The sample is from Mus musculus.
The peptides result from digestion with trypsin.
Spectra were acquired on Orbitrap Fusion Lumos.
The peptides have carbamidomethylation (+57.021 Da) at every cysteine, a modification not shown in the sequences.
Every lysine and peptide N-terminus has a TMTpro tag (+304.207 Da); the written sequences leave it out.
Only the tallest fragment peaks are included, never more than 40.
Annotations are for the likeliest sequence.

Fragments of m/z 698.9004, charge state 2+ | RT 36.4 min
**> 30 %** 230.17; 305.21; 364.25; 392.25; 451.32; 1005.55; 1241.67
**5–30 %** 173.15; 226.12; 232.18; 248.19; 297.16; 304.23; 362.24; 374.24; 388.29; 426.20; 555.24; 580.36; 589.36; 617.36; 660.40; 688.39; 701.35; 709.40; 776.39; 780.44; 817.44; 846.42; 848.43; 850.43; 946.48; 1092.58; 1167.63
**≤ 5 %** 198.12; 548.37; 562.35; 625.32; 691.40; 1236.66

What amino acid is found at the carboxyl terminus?
Lysine [K].

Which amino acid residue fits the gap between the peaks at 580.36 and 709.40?
For a gap of 129.04, the match is glutamate (E), with residue mass 129.04.

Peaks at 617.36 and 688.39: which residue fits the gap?
The residue matching the gap of 71.03 is alanine (A), residue mass 71.04.

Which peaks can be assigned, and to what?
198.12 internal PQ-28 | 226.12 internal PQ | 297.16 internal PQA | 305.21 whole tag | 364.25 a1 | 392.25 b1 | 426.20 internal PQAE | 451.32 y1 | 555.24 internal PQAEE | 562.35 y2-18 | 580.36 y2 | 589.36 a3 | 617.36 b3 | 660.40 a4 | 688.39 b4 | 691.40 y3-18 | 709.40 y3 | 780.44 y4 | 817.44 b5 | 946.48 b6 | 1005.55 y6

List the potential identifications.
SPQAEEK (confident, 99%)

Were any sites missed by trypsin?
Zero.

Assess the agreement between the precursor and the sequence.
m/z calculated: 698.9000. Resulting error: +0.5 ppm.

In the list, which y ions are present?
y1, y2, y3, y4 and y6.

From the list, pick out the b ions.
b1, b3, b4, b5 and b6.